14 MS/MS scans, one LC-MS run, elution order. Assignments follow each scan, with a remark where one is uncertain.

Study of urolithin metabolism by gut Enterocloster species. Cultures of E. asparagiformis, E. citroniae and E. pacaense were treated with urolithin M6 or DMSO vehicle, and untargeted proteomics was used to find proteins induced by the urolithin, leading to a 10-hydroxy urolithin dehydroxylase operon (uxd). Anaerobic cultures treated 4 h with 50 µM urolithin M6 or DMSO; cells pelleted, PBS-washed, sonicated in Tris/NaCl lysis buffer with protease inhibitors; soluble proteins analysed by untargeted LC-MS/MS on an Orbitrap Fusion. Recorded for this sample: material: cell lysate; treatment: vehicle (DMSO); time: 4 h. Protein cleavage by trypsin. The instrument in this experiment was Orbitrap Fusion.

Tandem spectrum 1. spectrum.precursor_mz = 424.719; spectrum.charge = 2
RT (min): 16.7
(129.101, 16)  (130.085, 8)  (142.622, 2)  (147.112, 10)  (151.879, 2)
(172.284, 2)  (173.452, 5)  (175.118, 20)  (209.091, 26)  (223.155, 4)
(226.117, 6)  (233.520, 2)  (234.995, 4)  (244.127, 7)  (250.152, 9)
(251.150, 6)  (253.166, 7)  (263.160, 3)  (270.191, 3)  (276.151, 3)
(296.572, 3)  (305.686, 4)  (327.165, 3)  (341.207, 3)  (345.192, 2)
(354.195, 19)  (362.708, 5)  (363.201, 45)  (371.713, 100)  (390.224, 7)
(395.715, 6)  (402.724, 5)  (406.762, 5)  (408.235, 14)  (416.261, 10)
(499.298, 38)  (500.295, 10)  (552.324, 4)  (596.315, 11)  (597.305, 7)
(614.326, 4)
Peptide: not identified

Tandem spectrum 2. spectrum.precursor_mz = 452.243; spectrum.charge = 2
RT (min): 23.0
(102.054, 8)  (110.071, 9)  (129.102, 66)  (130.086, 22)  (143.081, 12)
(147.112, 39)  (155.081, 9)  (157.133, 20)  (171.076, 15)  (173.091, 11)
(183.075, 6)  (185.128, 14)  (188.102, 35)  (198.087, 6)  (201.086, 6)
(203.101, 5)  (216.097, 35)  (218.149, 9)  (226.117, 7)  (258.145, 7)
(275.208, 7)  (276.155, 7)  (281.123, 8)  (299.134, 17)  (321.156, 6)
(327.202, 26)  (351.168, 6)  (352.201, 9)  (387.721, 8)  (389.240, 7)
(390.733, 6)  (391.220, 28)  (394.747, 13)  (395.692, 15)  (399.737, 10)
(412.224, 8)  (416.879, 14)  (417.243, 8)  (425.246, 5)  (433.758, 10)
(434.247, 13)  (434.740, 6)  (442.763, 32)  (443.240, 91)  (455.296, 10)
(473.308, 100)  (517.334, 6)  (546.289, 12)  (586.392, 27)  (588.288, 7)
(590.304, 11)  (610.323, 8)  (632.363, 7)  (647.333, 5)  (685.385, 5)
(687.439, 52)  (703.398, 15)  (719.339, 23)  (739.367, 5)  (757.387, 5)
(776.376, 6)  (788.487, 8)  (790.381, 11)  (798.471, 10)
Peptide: EAADKLEK
Confidence: secure
Cleavages seen: 7 of 7
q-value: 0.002
Peak assignments:
(102.054, 8)[a1]  (110.071, 9)[?]  (129.102, 66)[y1-H2O]  (130.086, 22)[y1-NH3]  (143.081, 12)[?]
(147.112, 39)[y1]  (155.081, 9)[?]  (157.133, 20)[?]  (171.076, 15)[?]  (173.091, 11)[a2]
(183.075, 6)[b2-H2O]  (185.128, 14)[?]  (188.102, 35)[?]  (198.087, 6)[?]  (201.086, 6)[b2]
(203.101, 5)[?]  (216.097, 35)[?]  (218.149, 9)[?]  (226.117, 7)[?]  (258.145, 7)[y2-H2O]
(275.208, 7)[?]  (276.155, 7)[y2]  (281.123, 8)[?]  (299.134, 17)[?]  (321.156, 6)[?]
(327.202, 26)[?]  (351.168, 6)[?]  (352.201, 9)[y6²⁺]  (387.721, 8)[y7²⁺]  (389.240, 7)[y3]
(390.733, 6)[?]  (391.220, 28)[?]  (394.747, 13)[?]  (395.692, 15)[?]  (399.737, 10)[?]
(412.224, 8)[?]  (416.879, 14)[?]  (417.243, 8)[?]  (425.246, 5)[?]  (433.758, 10)[?]
(434.247, 13)[?]  (434.740, 6)[?]  (442.763, 32)[?]  (443.240, 91)[p-H2O²⁺]  (455.296, 10)[?]
(473.308, 100)[?]  (517.334, 6)[y4]  (546.289, 12)[?]  (586.392, 27)[?]  (588.288, 7)[?]
(590.304, 11)[?]  (610.323, 8)[b6-H2O]  (632.363, 7)[y5]  (647.333, 5)[?]  (685.385, 5)[y6-H2O]
(687.439, 52)[?]  (703.398, 15)[y6]  (719.339, 23)[?]  (739.367, 5)[b7-H2O]  (757.387, 5)[?]
(776.376, 6)[?]  (788.487, 8)[?]  (790.381, 11)[?]  (798.471, 10)[?]
Probably mixed in: NTTIPTKK, 2+, precursor 451.77. Ions: 216.097 [b2] | 275.208 [y2] | 473.308 [y4] | 586.392 [y5] | 687.439 [y6] | 788.487 [y7]

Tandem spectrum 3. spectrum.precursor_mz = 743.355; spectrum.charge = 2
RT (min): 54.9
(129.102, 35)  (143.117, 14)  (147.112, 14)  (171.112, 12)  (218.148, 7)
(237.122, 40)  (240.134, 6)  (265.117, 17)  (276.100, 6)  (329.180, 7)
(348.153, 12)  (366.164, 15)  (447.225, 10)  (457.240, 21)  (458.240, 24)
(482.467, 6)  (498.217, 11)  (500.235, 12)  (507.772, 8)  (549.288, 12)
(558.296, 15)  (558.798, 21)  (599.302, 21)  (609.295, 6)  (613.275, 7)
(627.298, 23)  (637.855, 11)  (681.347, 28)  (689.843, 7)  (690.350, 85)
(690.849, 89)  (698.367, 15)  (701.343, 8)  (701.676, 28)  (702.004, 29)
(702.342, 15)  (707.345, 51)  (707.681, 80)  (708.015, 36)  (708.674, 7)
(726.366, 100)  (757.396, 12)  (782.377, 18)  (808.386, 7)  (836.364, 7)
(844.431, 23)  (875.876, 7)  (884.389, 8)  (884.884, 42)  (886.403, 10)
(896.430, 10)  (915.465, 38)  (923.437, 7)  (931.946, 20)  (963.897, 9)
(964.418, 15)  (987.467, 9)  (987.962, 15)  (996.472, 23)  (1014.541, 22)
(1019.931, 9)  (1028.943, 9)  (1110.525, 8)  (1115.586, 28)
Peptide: not identified

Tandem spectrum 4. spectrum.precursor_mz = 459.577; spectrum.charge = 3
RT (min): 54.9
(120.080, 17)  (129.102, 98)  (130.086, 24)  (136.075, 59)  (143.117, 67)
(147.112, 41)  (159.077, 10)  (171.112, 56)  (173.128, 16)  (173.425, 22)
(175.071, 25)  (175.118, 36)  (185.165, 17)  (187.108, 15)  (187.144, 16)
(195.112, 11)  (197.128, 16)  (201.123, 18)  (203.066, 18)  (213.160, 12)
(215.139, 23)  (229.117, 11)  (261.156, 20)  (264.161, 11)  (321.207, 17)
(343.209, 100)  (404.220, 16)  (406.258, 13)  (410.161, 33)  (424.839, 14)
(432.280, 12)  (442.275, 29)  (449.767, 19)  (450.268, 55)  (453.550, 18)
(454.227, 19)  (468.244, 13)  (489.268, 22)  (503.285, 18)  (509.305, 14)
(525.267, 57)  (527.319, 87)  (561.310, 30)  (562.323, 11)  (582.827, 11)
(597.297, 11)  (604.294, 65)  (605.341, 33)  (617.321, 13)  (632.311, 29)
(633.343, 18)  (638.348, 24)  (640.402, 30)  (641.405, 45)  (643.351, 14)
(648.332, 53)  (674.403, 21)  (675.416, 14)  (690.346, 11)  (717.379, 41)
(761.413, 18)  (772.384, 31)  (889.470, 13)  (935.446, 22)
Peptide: NKLTGEEYVPAR
Confidence: favoured
Peak assignments:
(120.080, 17)[?]  (129.102, 98)[?]  (130.086, 24)[?]  (136.075, 59)[Y immonium]  (143.117, 67)[?]
(147.112, 41)[?]  (159.077, 10)[?]  (171.112, 56)[?]  (173.128, 16)[?]  (173.425, 22)[?]
(175.071, 25)[?]  (175.118, 36)[y1]  (185.165, 17)[?]  (187.108, 15)[?]  (187.144, 16)[?]
(195.112, 11)[?]  (197.128, 16)[?]  (201.123, 18)[?]  (203.066, 18)[?]  (213.160, 12)[?]
(215.139, 23)[?]  (229.117, 11)[?]  (261.156, 20)[?]  (264.161, 11)[?]  (321.207, 17)[?]
(343.209, 100)[y3]  (404.220, 16)[?]  (406.258, 13)[?]  (410.161, 33)[?]  (424.839, 14)[?]
(432.280, 12)[?]  (442.275, 29)[y4]  (449.767, 19)[?]  (450.268, 55)[?]  (453.550, 18)[?]
(454.227, 19)[?]  (468.244, 13)[?]  (489.268, 22)[?]  (503.285, 18)[?]  (509.305, 14)[?]
(525.267, 57)[?]  (527.319, 87)[?]  (561.310, 30)[?]  (562.323, 11)[?]  (582.827, 11)[?]
(597.297, 11)[?]  (604.294, 65)[?]  (605.341, 33)[y5]  (617.321, 13)[?]  (632.311, 29)[?]
(633.343, 18)[?]  (638.348, 24)[?]  (640.402, 30)[?]  (641.405, 45)[?]  (643.351, 14)[?]
(648.332, 53)[?]  (674.403, 21)[?]  (675.416, 14)[?]  (690.346, 11)[?]  (717.379, 41)[?]
(761.413, 18)[?]  (772.384, 31)[b7]  (889.470, 13)[?]  (935.446, 22)[b8]

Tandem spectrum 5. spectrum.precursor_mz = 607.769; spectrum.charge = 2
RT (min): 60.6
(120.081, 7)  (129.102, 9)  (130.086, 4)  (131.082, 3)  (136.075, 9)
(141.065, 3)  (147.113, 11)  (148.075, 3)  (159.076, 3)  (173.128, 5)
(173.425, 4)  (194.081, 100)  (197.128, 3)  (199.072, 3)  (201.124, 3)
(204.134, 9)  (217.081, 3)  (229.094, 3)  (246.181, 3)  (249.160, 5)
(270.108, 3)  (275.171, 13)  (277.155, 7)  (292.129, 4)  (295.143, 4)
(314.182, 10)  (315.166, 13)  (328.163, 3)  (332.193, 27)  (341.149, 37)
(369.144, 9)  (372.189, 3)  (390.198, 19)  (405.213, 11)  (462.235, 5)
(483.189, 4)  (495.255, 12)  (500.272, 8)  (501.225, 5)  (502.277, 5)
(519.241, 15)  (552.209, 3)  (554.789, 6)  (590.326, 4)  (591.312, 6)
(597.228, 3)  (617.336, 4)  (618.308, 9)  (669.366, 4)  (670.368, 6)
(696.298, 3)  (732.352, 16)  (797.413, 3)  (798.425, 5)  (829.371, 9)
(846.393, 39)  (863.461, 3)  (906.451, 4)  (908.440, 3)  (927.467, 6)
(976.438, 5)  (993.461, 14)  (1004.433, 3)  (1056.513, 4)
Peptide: not identified

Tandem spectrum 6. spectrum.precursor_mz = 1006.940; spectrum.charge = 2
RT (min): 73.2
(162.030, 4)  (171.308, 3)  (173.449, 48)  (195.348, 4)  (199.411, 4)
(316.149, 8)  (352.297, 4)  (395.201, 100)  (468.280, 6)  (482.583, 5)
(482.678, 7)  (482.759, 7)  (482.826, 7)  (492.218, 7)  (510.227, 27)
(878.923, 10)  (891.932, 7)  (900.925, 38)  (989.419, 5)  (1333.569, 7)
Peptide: not identified

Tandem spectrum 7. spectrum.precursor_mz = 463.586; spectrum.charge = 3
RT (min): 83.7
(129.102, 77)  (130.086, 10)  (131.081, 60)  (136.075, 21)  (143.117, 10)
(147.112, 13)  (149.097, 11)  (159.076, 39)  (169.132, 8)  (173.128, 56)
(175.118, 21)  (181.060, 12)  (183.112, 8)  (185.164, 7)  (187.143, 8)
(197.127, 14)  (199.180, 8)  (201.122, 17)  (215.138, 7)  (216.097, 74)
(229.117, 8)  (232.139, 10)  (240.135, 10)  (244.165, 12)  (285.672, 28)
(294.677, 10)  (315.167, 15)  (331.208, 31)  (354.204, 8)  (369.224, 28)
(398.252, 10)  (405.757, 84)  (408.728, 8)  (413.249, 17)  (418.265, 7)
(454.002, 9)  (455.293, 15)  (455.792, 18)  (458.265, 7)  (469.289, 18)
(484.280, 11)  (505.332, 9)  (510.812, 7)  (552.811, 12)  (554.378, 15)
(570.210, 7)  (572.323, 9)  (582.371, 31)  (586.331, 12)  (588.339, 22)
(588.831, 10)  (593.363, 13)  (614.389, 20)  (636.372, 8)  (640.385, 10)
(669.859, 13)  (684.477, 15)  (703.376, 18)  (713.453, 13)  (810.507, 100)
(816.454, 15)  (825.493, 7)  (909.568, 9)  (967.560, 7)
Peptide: unknown

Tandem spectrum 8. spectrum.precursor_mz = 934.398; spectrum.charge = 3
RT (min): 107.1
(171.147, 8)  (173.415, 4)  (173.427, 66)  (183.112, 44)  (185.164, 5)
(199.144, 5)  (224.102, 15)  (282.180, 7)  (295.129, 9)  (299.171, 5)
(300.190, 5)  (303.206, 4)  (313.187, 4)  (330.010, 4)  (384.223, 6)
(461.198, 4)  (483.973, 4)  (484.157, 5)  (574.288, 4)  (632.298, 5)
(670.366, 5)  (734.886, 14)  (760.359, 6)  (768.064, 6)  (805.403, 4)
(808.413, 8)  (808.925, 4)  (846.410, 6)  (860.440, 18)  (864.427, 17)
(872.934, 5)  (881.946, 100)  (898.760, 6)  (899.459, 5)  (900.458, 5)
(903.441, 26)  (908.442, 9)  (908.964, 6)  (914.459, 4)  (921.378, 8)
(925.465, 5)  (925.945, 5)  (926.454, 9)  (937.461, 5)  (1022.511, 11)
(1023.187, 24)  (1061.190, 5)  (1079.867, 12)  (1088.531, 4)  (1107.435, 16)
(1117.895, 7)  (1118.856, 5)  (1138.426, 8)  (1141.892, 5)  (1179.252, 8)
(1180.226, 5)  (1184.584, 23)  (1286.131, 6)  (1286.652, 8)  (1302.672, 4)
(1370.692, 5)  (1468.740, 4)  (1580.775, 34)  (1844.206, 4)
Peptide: LVSILPSNNEDDM[+15.9949]SYGEC[+58.0055]QDDLNR
Confidence: favoured
Peak assignments:
(171.147, 8)[?]  (173.415, 4)[?]  (173.427, 66)[?]  (183.112, 44)[?]  (185.164, 5)[a2]
(199.144, 5)[?]  (224.102, 15)[?]  (282.180, 7)[b3-H2O]  (295.129, 9)[?]  (299.171, 5)[?]
(300.190, 5)[b3]  (303.206, 4)[?]  (313.187, 4)[?]  (330.010, 4)[?]  (384.223, 6)[?]
(461.198, 4)[y7²⁺]  (483.973, 4)[?]  (484.157, 5)[?]  (574.288, 4)[?]  (632.298, 5)[y5]
(670.366, 5)[?]  (734.886, 14)[?]  (760.359, 6)[y6]  (768.064, 6)[?]  (805.403, 4)[?]
(808.413, 8)[?]  (808.925, 4)[?]  (846.410, 6)[?]  (860.440, 18)[?]  (864.427, 17)[?]
(872.934, 5)[?]  (881.946, 100)[?]  (898.760, 6)[?]  (899.459, 5)[?]  (900.458, 5)[?]
(903.441, 26)[?]  (908.442, 9)[?]  (908.964, 6)[?]  (914.459, 4)[?]  (921.378, 8)[y7]
(925.465, 5)[?]  (925.945, 5)[?]  (926.454, 9)[?]  (937.461, 5)[?]  (1022.511, 11)[?]
(1023.187, 24)[?]  (1061.190, 5)[?]  (1079.867, 12)[?]  (1088.531, 4)[?]  (1107.435, 16)[y9]
(1117.895, 7)[?]  (1118.856, 5)[?]  (1138.426, 8)[y19²⁺]  (1141.892, 5)[?]  (1179.252, 8)[?]
(1180.226, 5)[?]  (1184.584, 23)[?]  (1286.131, 6)[?]  (1286.652, 8)[?]  (1302.672, 4)[?]
(1370.692, 5)[?]  (1468.740, 4)[?]  (1580.775, 34)[?]  (1844.206, 4)[?]

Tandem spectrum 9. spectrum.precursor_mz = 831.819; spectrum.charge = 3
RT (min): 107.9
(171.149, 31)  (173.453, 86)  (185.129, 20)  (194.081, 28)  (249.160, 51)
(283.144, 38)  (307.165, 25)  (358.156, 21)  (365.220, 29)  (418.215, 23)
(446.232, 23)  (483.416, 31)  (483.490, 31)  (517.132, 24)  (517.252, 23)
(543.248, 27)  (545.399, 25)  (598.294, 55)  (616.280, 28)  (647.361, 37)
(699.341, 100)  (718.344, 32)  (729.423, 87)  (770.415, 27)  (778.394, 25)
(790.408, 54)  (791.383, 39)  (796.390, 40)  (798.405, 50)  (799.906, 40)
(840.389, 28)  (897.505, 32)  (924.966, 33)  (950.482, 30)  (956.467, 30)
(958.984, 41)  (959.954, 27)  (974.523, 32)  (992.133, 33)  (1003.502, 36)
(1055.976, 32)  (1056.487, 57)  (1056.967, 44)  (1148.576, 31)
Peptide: unidentified

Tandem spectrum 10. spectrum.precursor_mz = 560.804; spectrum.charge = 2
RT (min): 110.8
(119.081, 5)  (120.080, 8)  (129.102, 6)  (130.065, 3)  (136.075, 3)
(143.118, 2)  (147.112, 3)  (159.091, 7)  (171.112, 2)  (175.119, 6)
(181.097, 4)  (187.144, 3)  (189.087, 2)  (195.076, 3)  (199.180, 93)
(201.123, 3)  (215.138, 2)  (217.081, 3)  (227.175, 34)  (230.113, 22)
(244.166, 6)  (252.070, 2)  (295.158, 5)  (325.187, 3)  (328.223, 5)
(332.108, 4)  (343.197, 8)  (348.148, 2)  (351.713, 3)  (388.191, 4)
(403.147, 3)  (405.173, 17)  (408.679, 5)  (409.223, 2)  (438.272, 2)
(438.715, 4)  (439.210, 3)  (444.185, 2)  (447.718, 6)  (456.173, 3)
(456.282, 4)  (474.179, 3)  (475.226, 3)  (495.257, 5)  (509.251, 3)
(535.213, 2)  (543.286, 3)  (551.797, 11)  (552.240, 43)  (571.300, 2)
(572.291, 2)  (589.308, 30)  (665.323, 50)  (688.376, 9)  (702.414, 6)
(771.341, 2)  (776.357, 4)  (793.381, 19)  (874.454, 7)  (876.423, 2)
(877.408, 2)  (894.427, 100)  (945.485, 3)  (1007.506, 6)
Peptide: ASALLLDDFR
Confidence: favoured
Peak assignments:
(119.081, 5)[?]  (120.080, 8)[F immonium]  (129.102, 6)[?]  (130.065, 3)[?]  (136.075, 3)[?]
(143.118, 2)[?]  (147.112, 3)[?]  (159.091, 7)[?]  (171.112, 2)[?]  (175.119, 6)[y1]
(181.097, 4)[?]  (187.144, 3)[?]  (189.087, 2)[?]  (195.076, 3)[?]  (199.180, 93)[?]
(201.123, 3)[?]  (215.138, 2)[?]  (217.081, 3)[?]  (227.175, 34)[?]  (230.113, 22)[b3]
(244.166, 6)[?]  (252.070, 2)[?]  (295.158, 5)[?]  (325.187, 3)[b4-H2O]  (328.223, 5)[?]
(332.108, 4)[?]  (343.197, 8)[b4]  (348.148, 2)[?]  (351.713, 3)[?]  (388.191, 4)[?]
(403.147, 3)[?]  (405.173, 17)[?]  (408.679, 5)[?]  (409.223, 2)[?]  (438.272, 2)[b5-H2O]
(438.715, 4)[?]  (439.210, 3)[?]  (444.185, 2)[?]  (447.718, 6)[?]  (456.173, 3)[?]
(456.282, 4)[b5]  (474.179, 3)[?]  (475.226, 3)[?]  (495.257, 5)[?]  (509.251, 3)[?]
(535.213, 2)[y4-NH3]  (543.286, 3)[?]  (551.797, 11)[p-H2O²⁺]  (552.240, 43)[y4]  (571.300, 2)[?]
(572.291, 2)[?]  (589.308, 30)[?]  (665.323, 50)[y5]  (688.376, 9)[?]  (702.414, 6)[?]
(771.341, 2)[?]  (776.357, 4)[?]  (793.381, 19)[?]  (874.454, 7)[?]  (876.423, 2)[?]
(877.408, 2)[?]  (894.427, 100)[?]  (945.485, 3)[?]  (1007.506, 6)[?]

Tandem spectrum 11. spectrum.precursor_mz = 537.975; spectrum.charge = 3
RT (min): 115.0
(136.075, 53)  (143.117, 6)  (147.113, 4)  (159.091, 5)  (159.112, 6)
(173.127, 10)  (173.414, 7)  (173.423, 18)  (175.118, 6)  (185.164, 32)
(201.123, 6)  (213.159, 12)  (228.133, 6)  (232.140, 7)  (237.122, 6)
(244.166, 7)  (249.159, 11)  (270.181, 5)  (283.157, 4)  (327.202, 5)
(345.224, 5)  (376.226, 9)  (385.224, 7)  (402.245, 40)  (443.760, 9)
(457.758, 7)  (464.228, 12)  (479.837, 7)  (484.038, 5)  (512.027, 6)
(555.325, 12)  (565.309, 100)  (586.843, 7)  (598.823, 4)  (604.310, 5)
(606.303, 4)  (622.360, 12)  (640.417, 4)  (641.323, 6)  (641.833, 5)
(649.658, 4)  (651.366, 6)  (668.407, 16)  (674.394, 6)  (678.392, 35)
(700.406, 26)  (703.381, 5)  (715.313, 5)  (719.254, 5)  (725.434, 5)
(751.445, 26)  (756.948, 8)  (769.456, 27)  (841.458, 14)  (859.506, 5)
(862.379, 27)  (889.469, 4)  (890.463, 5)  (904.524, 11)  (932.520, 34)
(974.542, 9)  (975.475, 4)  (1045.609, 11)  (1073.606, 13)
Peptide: none found
Some peaks fit a peptide that may have been co-isolated: RVEIGLTYIYGIGR, 3+, precursor 537.31. Ions: 175.118 [y1] | 232.140 [y2] | 345.224 [y3] | 402.245 [y4] | 555.325 [b5] | 565.309 [y5] | 668.407 [b6] | 678.392 [y6] | 769.456 [b7] | 841.458 [y7] | 932.520 [b8] | 1045.609 [b9]

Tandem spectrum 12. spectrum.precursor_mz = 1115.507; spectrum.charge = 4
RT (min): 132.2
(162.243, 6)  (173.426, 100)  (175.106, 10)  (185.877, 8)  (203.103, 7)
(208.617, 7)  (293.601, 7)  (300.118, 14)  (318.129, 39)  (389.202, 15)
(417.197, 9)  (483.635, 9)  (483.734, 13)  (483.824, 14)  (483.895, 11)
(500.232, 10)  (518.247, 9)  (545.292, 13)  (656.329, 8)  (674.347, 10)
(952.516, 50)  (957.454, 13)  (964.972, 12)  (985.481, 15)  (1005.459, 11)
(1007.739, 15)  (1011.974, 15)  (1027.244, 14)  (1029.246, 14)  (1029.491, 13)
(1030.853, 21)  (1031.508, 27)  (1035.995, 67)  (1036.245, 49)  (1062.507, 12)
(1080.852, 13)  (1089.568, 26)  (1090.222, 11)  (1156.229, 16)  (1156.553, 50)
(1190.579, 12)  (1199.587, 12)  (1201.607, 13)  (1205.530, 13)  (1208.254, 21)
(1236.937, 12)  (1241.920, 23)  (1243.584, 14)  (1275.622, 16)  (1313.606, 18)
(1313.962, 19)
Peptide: no confident match

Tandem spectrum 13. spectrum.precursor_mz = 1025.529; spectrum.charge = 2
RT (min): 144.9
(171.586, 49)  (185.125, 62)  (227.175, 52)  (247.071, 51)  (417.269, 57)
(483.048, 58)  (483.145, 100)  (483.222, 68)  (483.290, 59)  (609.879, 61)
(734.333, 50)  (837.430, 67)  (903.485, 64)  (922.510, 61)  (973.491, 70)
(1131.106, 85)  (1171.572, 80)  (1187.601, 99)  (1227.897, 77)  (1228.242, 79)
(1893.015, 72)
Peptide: unidentified

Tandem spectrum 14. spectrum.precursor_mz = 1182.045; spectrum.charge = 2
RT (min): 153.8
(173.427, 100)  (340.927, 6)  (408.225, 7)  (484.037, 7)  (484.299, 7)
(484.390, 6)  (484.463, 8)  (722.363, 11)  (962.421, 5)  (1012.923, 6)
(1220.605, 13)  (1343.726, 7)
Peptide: SYSEFGETLEGAADAIWQFNK
Confidence: uncertain
Peak assignments:
(173.427, 100)[?]  (340.927, 6)[?]  (408.225, 7)[y3]  (484.037, 7)[?]  (484.299, 7)[?]
(484.390, 6)[?]  (484.463, 8)[?]  (722.363, 11)[y5]  (962.421, 5)[?]  (1012.923, 6)[?]
(1220.605, 13)[y11]  (1343.726, 7)[?]